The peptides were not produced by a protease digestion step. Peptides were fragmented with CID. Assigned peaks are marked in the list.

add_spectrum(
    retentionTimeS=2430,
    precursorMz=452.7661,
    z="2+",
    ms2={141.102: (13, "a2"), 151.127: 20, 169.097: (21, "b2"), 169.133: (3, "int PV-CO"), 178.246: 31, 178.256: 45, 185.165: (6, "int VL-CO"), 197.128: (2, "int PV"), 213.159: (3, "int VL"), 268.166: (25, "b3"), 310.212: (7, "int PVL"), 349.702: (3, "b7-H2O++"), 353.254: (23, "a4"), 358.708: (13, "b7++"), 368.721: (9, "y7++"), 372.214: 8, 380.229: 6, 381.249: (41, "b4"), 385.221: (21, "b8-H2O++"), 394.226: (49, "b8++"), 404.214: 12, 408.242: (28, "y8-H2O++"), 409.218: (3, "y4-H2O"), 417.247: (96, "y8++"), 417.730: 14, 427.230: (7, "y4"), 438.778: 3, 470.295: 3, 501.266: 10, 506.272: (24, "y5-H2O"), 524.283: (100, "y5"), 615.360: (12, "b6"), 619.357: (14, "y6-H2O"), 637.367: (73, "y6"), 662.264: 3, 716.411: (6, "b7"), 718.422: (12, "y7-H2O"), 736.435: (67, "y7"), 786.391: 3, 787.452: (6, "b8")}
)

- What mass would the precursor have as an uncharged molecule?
  A neutral mass of 903.518 Da follows from (m/z − 1.00728) × 2.

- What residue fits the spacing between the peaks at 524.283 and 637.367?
  The gap comes to 113.084. The residue that fits is leucine or isoleucine (L/I), residue mass 113.084.

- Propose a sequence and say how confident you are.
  {"APVLPHTAV": 0.99}